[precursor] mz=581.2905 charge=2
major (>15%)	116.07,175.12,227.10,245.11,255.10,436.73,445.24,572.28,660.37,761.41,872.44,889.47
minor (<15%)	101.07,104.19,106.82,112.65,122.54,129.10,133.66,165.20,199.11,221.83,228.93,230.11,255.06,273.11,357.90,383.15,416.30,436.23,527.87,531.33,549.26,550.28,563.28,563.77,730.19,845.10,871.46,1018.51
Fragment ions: 101.07 -> immonium Q, 116.07 -> a1, 175.12 -> y1, 230.11 -> int(QT), 245.11 -> a2, 255.10 -> b2-H2O, 273.11 -> b2, 383.15 -> b3-H2O, 416.30 -> y3, 436.23 -> y7-H2O(2+), 436.73 -> y7-NH3(2+), 445.24 -> y7(2+), 531.33 -> y4, 572.28 -> p-H2O(2+), 660.37 -> y5, 761.41 -> y6, 871.46 -> y7-H2O, 872.44 -> y7-NH3, 889.47 -> y7, 1018.51 -> y8
Potential peptides:
1) [+42.0106]-TEQTEDLKR, confident
Mods: acetylation on the N-terminus
Chemical formula: C47H80N14O20
Theoretical neutral mass: 1160.5673 Da
Mass error: -0.8 ppm
Bonds covered: 7 of 8
From protein: Serine/threonine-protein phosphatase CPPED1 (CPPED1, Q9BRF8)
Position in protein: 102-110
Order not shown by the fragments: L7-K8

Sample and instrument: The sample derives from Homo sapiens. The proteins underwent trypsin digestion. For these spectra the fragmentation method was HCD.